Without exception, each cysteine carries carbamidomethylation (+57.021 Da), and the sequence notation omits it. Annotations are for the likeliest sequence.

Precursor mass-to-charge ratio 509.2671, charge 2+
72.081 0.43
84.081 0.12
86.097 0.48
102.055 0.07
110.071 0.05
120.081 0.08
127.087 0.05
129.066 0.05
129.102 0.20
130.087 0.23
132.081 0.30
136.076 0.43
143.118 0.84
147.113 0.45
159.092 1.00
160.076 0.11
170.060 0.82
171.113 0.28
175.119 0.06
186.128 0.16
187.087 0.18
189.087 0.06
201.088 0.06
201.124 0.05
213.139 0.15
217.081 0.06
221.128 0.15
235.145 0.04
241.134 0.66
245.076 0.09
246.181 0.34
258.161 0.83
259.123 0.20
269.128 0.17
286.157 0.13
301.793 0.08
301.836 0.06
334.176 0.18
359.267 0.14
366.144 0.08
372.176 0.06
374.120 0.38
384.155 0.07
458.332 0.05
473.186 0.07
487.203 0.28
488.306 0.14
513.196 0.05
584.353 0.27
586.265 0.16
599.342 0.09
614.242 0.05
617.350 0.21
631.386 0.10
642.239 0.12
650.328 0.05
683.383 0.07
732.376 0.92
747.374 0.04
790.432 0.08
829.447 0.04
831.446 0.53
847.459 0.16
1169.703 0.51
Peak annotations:
147.113	y1
246.181	y2
359.267	y3
488.306	y4
617.350	y5
732.376	y6
831.446	y7
286.157	b2
129.102	y1-18
130.087	y1-17
599.342	y5-18
258.161	a2
217.081	DE-28 internal
245.076	DE internal
372.176	EEL internal
374.120	DEE internal
473.186	VDEE internal
487.203	DEEL internal
72.081	Imm-V
84.081	Imm-K-17
86.097	Imm-L/I
102.055	Imm-E
159.092	Imm-W
Possible identities: {"WVDEELVK": 0.99}
Bond coverage: 7 of 7
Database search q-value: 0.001
From protein: Peptidase A1 domain-containing protein (SMACR_07843, A0A8S8ZLD4)
Protein positions: 285-292
Protein's organism: Sordaria macrospora
Precursor neutral mass: 1016.520 Da

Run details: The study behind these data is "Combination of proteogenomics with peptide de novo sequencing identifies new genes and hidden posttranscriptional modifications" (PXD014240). Source organism: Sordaria macrospora. The sample: strain: R19027 (wild type); genotype: wild type; genome: PRJNA391581; material: mycelium; time: 7 days; medium: BMM liquid medium; method: trypsin digestion, pH 8. Digestion was done with trypsin.